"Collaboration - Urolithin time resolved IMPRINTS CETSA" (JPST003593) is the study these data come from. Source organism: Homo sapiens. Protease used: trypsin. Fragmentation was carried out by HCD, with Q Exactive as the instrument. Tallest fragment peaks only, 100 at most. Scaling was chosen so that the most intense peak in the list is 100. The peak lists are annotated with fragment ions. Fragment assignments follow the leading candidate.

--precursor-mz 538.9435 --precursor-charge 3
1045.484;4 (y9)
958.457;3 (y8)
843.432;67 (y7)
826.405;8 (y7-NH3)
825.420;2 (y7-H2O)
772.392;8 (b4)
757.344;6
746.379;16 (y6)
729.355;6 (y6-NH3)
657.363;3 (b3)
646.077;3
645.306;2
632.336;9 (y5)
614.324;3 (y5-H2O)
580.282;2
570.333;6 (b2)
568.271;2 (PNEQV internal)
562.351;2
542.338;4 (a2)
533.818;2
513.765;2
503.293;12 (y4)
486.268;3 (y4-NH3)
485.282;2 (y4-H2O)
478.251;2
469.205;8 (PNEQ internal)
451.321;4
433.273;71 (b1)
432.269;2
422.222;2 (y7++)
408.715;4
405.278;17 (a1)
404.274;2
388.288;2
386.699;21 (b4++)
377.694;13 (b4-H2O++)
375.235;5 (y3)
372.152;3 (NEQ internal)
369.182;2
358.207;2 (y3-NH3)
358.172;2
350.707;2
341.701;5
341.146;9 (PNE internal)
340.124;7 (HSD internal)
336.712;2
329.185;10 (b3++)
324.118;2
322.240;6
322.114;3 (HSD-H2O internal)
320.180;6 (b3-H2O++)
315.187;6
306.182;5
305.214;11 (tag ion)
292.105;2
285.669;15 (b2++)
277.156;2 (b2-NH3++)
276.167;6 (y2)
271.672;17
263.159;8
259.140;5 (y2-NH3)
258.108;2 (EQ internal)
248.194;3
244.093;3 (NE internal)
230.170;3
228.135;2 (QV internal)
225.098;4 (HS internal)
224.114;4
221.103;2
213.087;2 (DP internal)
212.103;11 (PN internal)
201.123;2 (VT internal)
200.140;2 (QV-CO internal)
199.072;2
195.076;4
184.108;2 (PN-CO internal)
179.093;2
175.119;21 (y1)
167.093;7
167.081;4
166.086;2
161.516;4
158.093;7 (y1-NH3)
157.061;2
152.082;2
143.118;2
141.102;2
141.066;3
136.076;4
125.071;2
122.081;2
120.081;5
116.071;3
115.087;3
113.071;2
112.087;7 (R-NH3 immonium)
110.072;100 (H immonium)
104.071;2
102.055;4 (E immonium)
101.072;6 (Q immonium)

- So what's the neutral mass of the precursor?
  Mass (neutral) 1613.809 Da, computed as (m/z − 1.00728) × 3.

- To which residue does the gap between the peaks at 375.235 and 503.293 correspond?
  For a gap of 128.058, the match is glutamine (Q), with residue mass 128.059.

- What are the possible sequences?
  [+304.2071]-QHSDPNEQVTR
How sure: 99%

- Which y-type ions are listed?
  y1, y2, y3, y4, y5, y6, y7, y8 and y9.

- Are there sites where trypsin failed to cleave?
  No missed sites.

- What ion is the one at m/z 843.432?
  Peak at m/z 843.432, assigned y7: the last 7 residues (PNEQVTR), charge 1+.

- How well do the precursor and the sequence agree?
  The expected m/z is 538.9434, making the error +0.3 ppm.